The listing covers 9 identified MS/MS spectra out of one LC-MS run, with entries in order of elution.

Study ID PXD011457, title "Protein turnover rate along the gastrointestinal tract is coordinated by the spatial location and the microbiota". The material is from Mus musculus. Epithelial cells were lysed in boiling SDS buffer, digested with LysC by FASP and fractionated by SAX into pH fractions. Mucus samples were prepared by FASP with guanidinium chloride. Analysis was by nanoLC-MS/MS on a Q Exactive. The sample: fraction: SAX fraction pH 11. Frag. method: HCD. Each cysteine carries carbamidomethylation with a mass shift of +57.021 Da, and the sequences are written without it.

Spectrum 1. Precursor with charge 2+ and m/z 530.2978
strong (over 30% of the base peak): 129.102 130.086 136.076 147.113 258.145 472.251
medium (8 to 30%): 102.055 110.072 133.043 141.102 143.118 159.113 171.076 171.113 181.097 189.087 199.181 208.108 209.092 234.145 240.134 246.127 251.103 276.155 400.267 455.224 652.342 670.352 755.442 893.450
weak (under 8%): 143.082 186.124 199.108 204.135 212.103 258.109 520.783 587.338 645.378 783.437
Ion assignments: 147.113 (y1 +K), 276.155 (y2 +E), 587.338 (y5 +PTL), 472.251 (b4), 670.352 (b6 +PT), 783.437 (b7 +L), 129.102 (y1-H2O), 130.086 (y1-NH3), 258.145 (y2-H2O), 455.224 (b4-NH3), 652.342 (b6-H2O), 755.442 (a7), 102.055 (imm. E)
Candidate: RLSDPTLEK at M+1, probability 99%
Mods: none
Protein's organism: Mus musculus
Neutral mass: 1058.581 Da (M+1 peak)

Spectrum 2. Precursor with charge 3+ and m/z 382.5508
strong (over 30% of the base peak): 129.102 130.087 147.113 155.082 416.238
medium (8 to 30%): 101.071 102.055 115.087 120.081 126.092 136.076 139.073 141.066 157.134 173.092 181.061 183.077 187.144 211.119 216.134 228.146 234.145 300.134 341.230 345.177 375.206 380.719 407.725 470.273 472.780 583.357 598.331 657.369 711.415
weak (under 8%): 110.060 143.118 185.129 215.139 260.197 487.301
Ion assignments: 147.113 (y1 +K), 234.145 (y2 +S), 380.719 (y6^2+), 416.238 (y7^2+ +A), 472.780 (y8^2+ +L), 129.102 (y1-H2O), 130.087 (y1-NH3), 216.134 (y2-H2O), 345.177 (y3-NH3), 407.725 (y7-NH3^2+), 183.077 (b2-H2O), 102.055 (a1), 173.092 (a2), 157.134 (int(AL-CO)), 185.129 (int(AL)), 228.146 (int(AR)), 341.230 (int(LAR)), 470.273 (int(ARLE)), 101.071 (imm. Q)
Candidate: EALARLEQSK at M+1, probability 99%
Mods: none
Protein's organism: Mus musculus
Neutral mass: 1144.631 Da (M+1 peak)

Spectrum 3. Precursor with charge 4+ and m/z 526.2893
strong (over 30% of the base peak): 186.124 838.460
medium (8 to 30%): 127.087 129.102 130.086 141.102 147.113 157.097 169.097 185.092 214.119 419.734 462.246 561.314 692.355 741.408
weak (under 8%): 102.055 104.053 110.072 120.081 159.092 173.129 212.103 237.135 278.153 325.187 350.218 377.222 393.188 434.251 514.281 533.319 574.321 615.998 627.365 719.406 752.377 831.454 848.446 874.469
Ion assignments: 147.113 (y1 +K), 719.406 (y6), 848.446 (y7 +E), 874.469 (y15^2+), 169.097 (b2 +AP), 129.102 (y1-H2O), 130.086 (y1-NH3), 141.102 (a2), 102.055 (imm. E)
Candidate: APSPSINRQTSIETDRVTK at M+2, probability 90%
Mods: none
Protein's organism: Mus musculus
Neutral mass: 2101.128 Da (M+2 peak)

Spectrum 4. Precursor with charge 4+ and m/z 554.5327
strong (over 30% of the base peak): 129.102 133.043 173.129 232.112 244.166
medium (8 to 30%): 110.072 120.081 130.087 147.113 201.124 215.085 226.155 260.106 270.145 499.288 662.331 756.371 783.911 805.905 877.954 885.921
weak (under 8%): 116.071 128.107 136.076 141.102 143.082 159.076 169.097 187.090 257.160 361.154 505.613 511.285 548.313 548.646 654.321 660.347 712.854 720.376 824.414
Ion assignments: 147.113 (y1 +K), 244.166 (y2 +P), 783.911 (y13^2+), 877.954 (y15^2+ +ST), 201.124 (b2 +SL), 361.154 (b3 +C), 712.854 (b13^2+), 129.102 (y1-H2O), 130.087 (y1-NH3), 226.155 (y2-H2O), 173.129 (a2), 232.112 (int(CV-CO)), 260.106 (int(CV)), 110.072 (imm. H), 120.081 (imm. F), 133.043 (imm. C(cam))
Candidate: SLCVSTPGHRTDLFQRDPK at M+1, probability 90%
Mods: only the fixed ones
Protein's organism: Mus musculus
Neutral mass: 2214.102 Da (M+1 peak)

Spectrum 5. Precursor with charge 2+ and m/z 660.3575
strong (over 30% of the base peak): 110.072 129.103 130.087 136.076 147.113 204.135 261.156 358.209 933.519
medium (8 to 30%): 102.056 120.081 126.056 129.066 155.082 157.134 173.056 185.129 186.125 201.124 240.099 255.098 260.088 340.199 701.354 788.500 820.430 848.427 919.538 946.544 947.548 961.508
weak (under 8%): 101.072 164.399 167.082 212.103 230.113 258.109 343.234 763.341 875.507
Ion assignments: 147.113 (y1 +K), 204.135 (y2 +G), 261.156 (y3 +G), 358.209 (y4 +P), 875.507 (y8), 946.544 (y9 +A), 173.056 (b2 +DG), 260.088 (b3 +S), 701.354 (b7), 848.427 (b8 +F), 961.508 (b9 +I), 129.103 (y1-H2O), 130.087 (y1-NH3), 186.125 (y2-H2O), 340.199 (y4-H2O), 820.430 (a8), 933.519 (a9), 155.082 (int(PG)), 157.134 (int(LA-CO)), 185.129 (int(LA)), 201.124 (int(SL)), 212.103 (int(PGG)), 120.081 (imm. F), 947.548 (y9 isotope)
Candidate: DGSLATRFIPGGK at M+1, probability 90%
Mods: none
Protein's organism: Mus musculus
Neutral mass: 1318.700 Da (M+1 peak)

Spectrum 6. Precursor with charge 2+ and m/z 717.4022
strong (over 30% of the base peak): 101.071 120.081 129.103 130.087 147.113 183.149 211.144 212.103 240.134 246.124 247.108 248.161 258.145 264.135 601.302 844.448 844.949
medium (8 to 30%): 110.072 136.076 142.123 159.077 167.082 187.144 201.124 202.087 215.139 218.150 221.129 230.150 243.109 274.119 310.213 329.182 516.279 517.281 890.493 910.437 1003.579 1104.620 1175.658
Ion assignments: 147.113 (y1 +K), 248.161 (y2 +T), 890.493 (y7), 1003.579 (y8 +L), 1104.620 (y9 +T), 1175.658 (y10 +A), 159.077 (b2 +AS), 258.145 (b3 +V), 329.182 (b4 +A), 129.103 (y1-H2O), 130.087 (y1-NH3), 240.134 (b3-H2O), 230.150 (a3), 101.071 (imm. Q)
Candidate: ASVATLMRNLQTK at M+1, probability 99%
Mods: none
Protein's organism: Mus musculus
Neutral mass: 1432.790 Da (M+1 peak)

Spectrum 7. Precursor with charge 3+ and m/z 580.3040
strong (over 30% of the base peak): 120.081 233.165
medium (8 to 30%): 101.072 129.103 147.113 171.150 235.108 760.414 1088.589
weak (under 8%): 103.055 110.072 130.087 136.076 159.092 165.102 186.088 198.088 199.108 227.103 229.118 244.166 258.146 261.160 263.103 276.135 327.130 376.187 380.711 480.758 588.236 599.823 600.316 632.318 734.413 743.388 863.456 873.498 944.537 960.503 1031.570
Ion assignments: 147.113 (y1 +K), 760.414 (y6), 380.711 (y6^2+), 873.498 (y7 +I), 944.537 (y8 +A), 1031.570 (y9 +S), 1088.589 (y10 +G), 261.160 (b2 +FL), 376.187 (b3 +D), 129.103 (y1-H2O), 130.087 (y1-NH3), 258.146 (y2-NH3), 743.388 (y6-NH3), 599.823 (y11-H2O^2+), 600.316 (y11-NH3^2+), 233.165 (a2), 186.088 (int(QG)), 229.118 (int(LD)), 235.108 (int(DF-CO)), 263.103 (int(DF)), 276.135 (int(FQ)), 101.072 (imm. Q), 120.081 (imm. F)
Candidate: FLDFQGSAIPRTMQK, probability 99%
Mods: none
Protein's organism: Mus musculus
Neutral mass: 1737.890 Da

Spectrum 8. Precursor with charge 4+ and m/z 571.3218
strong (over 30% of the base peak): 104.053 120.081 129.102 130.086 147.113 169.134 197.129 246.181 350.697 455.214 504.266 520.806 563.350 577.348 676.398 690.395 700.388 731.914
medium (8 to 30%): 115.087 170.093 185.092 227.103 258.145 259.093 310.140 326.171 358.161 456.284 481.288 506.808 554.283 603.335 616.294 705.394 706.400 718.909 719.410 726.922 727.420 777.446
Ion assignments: 147.113 (y1 +K), 246.181 (y2 +V), 504.266 (y4 +EE), 603.335 (y5 +V), 700.388 (y6 +P), 350.697 (y6^2+), 456.284 (b7^2+), 520.806 (b8^2+ +E), 577.348 (b9^2+ +I), 690.395 (b11^2+ +PE), 129.102 (y1-H2O), 130.086 (y1-NH3), 731.914 (b12-H2O^2+), 169.134 (int(PV-CO)), 197.129 (int(PV)), 227.103 (int(PE)), 259.093 (int(EE)), 326.171 (int(PVE)), 358.161 (int(VEE)), 455.214 (int(PVEE)), 554.283 (int(PVEEV))
Candidate: RCIVILREIPETTPVEEVK at M+1, probability 99%
Mods: only the fixed ones
Protein's organism: Mus musculus
Neutral mass: 2281.258 Da (M+1 peak)

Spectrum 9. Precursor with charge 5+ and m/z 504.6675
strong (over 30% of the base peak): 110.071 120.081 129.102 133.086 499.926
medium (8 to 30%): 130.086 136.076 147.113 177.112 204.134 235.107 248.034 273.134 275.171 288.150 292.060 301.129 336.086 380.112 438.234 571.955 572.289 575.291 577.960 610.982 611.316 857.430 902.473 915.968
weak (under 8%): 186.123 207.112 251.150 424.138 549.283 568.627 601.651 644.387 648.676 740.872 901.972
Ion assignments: 147.113 (y1 +K), 204.134 (y2 +G), 275.171 (y3 +A), 438.234 (y4 +Y), 575.291 (y5 +H), 288.150 (y5^2+), 499.926 (b12^3+), 577.960 (b14^3+ +FS), 915.968 (b15^2+ +V), 610.982 (b15^3+), 648.676 (b16^3+ +L), 129.102 (y1-H2O), 130.086 (y1-NH3), 186.123 (y2-H2O), 740.872 (b12-NH3^2+), 857.430 (b14-H2O^2+), 207.112 (int(FS-CO)), 235.107 (int(FS)), 251.150 (int(LH)), 273.134 (int(HY-CO)), 301.129 (int(HY)), 110.071 (imm. H), 120.081 (imm. F), 136.076 (imm. Y), 611.316 (b15^3+ isotope)
Candidate: FQRPRNLRDQADFSVLHYAGK at M+1, probability 90%
Mods: none
Protein's organism: Mus musculus
Neutral mass: 2518.301 Da (M+1 peak)